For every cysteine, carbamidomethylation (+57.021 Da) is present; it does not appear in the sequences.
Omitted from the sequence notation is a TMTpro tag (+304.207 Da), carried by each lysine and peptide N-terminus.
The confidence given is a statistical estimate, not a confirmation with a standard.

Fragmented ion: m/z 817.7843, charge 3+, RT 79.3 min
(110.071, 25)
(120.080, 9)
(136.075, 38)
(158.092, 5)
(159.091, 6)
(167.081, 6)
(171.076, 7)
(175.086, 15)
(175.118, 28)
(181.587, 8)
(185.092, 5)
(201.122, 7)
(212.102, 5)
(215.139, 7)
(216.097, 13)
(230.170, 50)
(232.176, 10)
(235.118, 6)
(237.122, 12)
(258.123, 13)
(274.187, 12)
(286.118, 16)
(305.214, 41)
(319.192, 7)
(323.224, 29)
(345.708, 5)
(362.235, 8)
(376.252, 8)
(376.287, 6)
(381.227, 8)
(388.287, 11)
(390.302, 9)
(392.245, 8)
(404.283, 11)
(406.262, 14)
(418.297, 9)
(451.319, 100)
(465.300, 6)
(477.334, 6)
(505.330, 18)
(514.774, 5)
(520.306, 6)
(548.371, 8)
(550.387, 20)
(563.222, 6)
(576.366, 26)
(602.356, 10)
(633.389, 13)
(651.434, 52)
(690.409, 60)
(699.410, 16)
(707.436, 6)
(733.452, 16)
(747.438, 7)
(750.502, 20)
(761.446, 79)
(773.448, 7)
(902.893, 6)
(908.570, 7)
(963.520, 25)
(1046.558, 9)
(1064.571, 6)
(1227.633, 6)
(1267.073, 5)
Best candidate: TVAGGAW(+15.99)TYNTTSAVTVK, 90%
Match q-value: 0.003
Protein: Large ribosomal subunit protein eL43 (Rpl37a, P61514)
Location: 63-80
Protein's organism: Mus musculus
Neutral mass: 2450.331 Da
Residues whose order the peaks leave open: N10-T12, S13-A14
Fragment ions: y1 (451.32), y2 (550.39), y3 (651.43), y4 (750.50), y6 (908.57), b1 (406.26), b2 (505.33), b3 (576.37), b4 (633.39), b5 (690.41), b6 (761.45), b7 (963.52), b8 (1064.57), b9 (1227.63), b8-H2O (1046.56), a2 (477.33), a3 (548.37), a6 (733.45), int. VT (201.12), int. NT (216.10), Y immonium (136.08), W immonium (159.09), whole tag (305.21)

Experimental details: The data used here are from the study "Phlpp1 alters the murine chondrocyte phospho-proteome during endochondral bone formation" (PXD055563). The biological source of the sample is Mus musculus. The sample: material: chondrocytes; extract: total protein (unenriched); fraction: 12. The peptides come from proteins digested with trypsin. Recorded on Orbitrap Fusion Lumos.